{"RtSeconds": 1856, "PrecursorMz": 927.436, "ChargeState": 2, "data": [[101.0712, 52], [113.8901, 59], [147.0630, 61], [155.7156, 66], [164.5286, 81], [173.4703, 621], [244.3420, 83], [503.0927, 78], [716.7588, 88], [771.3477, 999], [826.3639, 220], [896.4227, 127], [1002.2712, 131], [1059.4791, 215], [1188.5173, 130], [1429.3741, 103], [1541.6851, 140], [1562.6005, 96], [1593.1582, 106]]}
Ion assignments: 771.3477 is y13++, 826.3639 is y14-H2O++, 1059.4791 is y9, 1541.6851 is y13, 1188.5173 is y10, 896.4227 is y8, 101.0712 is immonium Q
Hits:
1. LAQPQQEYDFASSNQK (confidence 0.90)
Monoisotopic mass: 1852.8592 Da; Share of listed intensity explained: 54%; Backbone bonds with an ion: 4 of 15; From protein: G2/M transition checkpoint protein Sum2 (sum2, B6K0S5); Species: Schizosaccharomyces japonicus; Order not shown by the fragments: L1-Q3, P4-Q6, D9-K16

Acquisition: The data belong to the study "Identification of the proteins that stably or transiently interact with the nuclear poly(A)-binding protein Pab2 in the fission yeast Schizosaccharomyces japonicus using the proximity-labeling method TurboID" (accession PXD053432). Taxonomy: Schizosaccharomyces japonicus. Conditions of this sample: material: vegetative cells; genotype: Pab2-TurboID fusion; treatment: bait: Pab2-TurboID proximity labeling; extract: streptavidin enrichment of biotinylated proteins. Cleaved with trypsin. Fragmentation by HCD; spectra measured on Orbitrap Fusion.